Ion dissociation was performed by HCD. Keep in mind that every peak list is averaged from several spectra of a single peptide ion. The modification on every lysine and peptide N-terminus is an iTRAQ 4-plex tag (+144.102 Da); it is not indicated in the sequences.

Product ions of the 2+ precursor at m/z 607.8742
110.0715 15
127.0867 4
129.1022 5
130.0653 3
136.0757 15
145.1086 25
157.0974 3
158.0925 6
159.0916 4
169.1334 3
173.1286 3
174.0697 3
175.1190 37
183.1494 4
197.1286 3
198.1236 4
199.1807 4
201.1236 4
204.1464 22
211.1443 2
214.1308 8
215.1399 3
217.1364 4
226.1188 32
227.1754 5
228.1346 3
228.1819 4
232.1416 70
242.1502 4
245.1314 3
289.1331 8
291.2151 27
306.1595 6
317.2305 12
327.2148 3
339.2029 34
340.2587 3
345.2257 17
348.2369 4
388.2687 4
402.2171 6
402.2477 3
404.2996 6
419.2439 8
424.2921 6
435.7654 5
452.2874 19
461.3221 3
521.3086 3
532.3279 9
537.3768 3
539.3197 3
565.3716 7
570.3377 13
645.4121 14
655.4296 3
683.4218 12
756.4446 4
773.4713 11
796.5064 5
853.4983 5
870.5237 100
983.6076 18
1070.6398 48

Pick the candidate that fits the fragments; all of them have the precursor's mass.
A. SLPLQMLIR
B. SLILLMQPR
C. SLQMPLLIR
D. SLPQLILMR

D fits best.

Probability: 0.99
Assigned peaks:
y7+: 870.5237
b1+: 232.1416
y1+: 175.1190
LPQ internal: 339.2029
PQ internal: 226.1188
intact tag: 145.1086
a1+: 204.1464
LPQL internal: 452.2874
y8+: 983.6076
b2+: 345.2257
y5+: 645.4121
b4+: 570.3377
b5+: 683.4218
a2+: 317.2305
y6+: 773.4713
y4+: 532.3279
y3+: 419.2439
y2-NH3+: 289.1331
PQLIL internal: 565.3716
y2+: 306.1595
y1-NH3+: 158.0925
y3-NH3+: 402.2171
LI internal: 227.1754
b6+: 796.5064
y7++: 435.7654
y7-NH3+: 853.4983
y6-NH3+: 756.4446
QL internal: 242.1502
PQ-CO internal: 198.1236
LM-CO internal: 217.1364
LP-CO internal: 183.1494
LI-CO internal: 199.1807
b2-H2O+: 327.2148
a5+: 655.4296
LM internal: 245.1314
LIL internal: 340.2587
LP internal: 211.1443